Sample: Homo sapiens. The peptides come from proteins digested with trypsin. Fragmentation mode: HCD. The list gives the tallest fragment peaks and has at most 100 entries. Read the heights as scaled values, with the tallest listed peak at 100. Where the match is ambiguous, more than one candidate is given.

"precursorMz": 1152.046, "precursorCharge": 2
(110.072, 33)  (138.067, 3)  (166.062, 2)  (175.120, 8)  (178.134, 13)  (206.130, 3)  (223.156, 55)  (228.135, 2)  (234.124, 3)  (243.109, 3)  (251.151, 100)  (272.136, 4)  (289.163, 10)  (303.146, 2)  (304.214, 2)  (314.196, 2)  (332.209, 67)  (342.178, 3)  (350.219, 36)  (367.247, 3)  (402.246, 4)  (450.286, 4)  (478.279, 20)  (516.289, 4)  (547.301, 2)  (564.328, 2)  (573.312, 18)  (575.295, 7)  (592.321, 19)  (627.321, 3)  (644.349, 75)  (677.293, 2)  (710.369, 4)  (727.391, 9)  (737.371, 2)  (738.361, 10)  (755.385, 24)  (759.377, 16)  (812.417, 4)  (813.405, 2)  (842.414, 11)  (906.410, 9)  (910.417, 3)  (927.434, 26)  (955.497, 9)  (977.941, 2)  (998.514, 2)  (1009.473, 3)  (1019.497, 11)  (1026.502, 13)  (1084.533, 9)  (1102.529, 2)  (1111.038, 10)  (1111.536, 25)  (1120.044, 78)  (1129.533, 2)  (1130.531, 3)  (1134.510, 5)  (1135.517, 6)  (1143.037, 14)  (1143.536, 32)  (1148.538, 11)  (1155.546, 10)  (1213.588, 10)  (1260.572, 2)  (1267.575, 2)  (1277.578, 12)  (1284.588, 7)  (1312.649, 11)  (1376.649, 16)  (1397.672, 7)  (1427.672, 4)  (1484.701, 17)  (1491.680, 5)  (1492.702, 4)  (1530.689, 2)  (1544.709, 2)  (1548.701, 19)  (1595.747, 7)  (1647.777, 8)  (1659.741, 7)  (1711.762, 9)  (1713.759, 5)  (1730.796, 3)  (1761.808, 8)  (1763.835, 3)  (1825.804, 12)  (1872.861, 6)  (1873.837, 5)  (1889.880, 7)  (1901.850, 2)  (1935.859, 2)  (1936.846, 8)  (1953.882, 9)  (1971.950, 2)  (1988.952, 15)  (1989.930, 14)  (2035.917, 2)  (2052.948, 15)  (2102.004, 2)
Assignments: 110.072 -> immonium H; 175.120 -> y1; 223.156 -> a2; 228.135 -> int. VQ; 243.109 -> int. QN; 251.151 -> b2; 272.136 -> y2-NH3; 289.163 -> y2; 332.209 -> b3-H2O; 342.178 -> int. VQN; 350.219 -> b3; 402.246 -> y3; 450.286 -> a4; 478.279 -> b4; 516.289 -> y4; 564.328 -> a5; 573.312 -> y5; 575.295 -> b5-NH3; 592.321 -> b5; 627.321 -> y6-NH3; 644.349 -> y6; 727.391 -> a6; 737.371 -> b6-H2O; 738.361 -> b6-NH3; 755.385 -> b6; 759.377 -> y7; 842.414 -> y8-CH4SO; 906.410 -> y8; 927.434 -> b8; 955.497 -> y9-CH4SO; 998.514 -> a9; 1009.473 -> b9-NH3; 1019.497 -> y9; 1026.502 -> b9; 1120.044 -> prec-CH4SO++; 1130.531 -> y10-H2O; 1143.037 -> prec-H2O++; 1143.536 -> prec-NH3++; 1148.538 -> y10; 1155.546 -> b10; 1213.588 -> y11-CH4SO; 1277.578 -> y11; 1284.588 -> b11; 1312.649 -> y12-CH4SO; 1376.649 -> y12; 1397.672 -> b12; 1427.672 -> y13-CH4SO; 1484.701 -> y14-CH4SO; 1491.680 -> y13; 1530.689 -> y14-H2O; 1544.709 -> b13; 1548.701 -> y14; 1595.747 -> b14-CH4SO; 1659.741 -> b14; 1711.762 -> y15; 1713.759 -> b15-NH3; 1761.808 -> y16-CH4SO; 1825.804 -> y16; 1873.837 -> a17; 1901.850 -> b17; 1935.859 -> y17-H2O; 1936.846 -> y17-NH3; 1953.882 -> y17; 2035.917 -> y18-NH3; 2052.948 -> y18
Assignment: HLVQNYGDVEELM[Oxidation]DAGNINR
Probability correct: 0.99
Modifications: oxidation on M13; Elemental formula: C96H151N29O35S; Cleavages seen: 18 of 19; Residues the ladder does not order: H1-L2